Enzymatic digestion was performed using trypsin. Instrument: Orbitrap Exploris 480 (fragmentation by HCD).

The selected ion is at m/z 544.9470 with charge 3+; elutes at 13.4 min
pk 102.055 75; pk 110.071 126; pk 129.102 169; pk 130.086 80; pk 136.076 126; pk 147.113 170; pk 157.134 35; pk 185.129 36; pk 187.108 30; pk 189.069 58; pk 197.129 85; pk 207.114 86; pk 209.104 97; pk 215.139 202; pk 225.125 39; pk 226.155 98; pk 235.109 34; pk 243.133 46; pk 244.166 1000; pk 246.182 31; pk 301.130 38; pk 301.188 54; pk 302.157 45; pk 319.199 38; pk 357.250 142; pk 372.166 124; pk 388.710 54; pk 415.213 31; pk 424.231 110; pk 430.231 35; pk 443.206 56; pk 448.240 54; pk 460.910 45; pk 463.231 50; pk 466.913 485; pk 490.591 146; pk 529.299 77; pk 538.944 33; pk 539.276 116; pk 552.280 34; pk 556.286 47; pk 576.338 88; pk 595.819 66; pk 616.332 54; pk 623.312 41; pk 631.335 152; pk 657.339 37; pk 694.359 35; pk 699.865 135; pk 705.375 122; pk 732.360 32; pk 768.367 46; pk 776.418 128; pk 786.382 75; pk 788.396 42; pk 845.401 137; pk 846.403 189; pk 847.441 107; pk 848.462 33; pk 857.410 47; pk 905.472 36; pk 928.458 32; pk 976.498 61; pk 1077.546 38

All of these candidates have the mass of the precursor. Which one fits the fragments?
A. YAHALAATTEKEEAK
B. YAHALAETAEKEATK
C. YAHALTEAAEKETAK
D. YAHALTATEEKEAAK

C, namely YAHALTEAAEKETAK. b and y ions that find a matching peak: 10 for A, 18 for B, 22 for C and 14 for D.

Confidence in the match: 99%
Interpreted peaks:
102.055 → Imm-E
110.071 → Imm-H
129.102 → y1-H2O
130.086 → y1-NH3
136.076 → Imm-Y
147.113 → y1
157.134 → int. AL-CO
185.129 → int. AL
197.129 → int. LT-H2O
207.114 → a2
209.104 → int. AH
215.139 → int. LT
235.109 → b2
301.188 → y3-H2O
319.199 → y3
372.166 → b3
388.710 → y7++
415.213 → a4
424.231 → y8++
430.231 → y4-H2O
443.206 → b4
448.240 → y4
466.913 → y13+++
490.591 → y14+++
538.944 → prec-H2O+++
539.276 → y10++
556.286 → b5
576.338 → y5
595.819 → y11++
631.335 → y12++
657.339 → b6
699.865 → y13++
705.375 → y6
768.367 → b7-H2O
776.418 → y7
786.382 → b7
857.410 → b8
928.458 → b9
976.498 → y9
1077.546 → y10